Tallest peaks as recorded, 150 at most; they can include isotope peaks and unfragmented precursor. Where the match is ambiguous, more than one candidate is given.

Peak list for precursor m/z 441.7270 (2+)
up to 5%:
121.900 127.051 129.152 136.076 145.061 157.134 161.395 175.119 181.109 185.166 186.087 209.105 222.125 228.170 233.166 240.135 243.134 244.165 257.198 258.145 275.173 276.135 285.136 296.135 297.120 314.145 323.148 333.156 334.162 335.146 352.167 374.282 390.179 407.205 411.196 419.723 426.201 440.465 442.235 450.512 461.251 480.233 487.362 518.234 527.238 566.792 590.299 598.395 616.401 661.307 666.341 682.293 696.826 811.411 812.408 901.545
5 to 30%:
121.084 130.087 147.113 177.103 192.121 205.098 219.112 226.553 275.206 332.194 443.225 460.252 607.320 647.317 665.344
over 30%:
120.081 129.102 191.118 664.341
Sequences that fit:
1. AFGFQGQK 99%
Mods: none; Error: -0.1 ppm; Share of listed intensity explained: 76%; Backbone bonds with an ion: 7 of 7; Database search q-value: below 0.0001; Taxon: Fervidobacterium pennivorans; Measured neutral mass: 881.439 Da; Stretches of unproven order: none
Peak labels: 120.081 immonium F, 121.084 immonium F isotope, 129.102 y1-H2O, 130.087 y1-NH3, 147.113 y1, 177.103 internal-FG-CO, 186.087 internal-QG, 191.118 a2, 192.121 a2 isotope, 205.098 internal-FG, 219.112 b2, 258.145 y2-NH3, 275.173 y2, 276.135 b3, 314.145 internal-QGQ, 332.194 y3, 333.156 internal-GFQ, 352.167 internal-FGF, 390.179 internal-GFQG, 460.252 y4, 461.251 y4 isotope, 590.299 y5-NH3, 607.320 y5, 647.317 y6-NH3, 664.341 y6, 665.344 y6 isotope, 666.341 y6 2nd isotope, 811.411 y7, 812.408 y7 isotope

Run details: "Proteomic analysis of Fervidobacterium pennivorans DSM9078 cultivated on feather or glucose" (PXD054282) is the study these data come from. The sample under study is from Fervidobacterium pennivorans DSM 9078. Sample conditions: strain: DSM 9078; genome: CP003260. For digestion, trypsin was used. The peptides were measured on Orbitrap Exploris 480.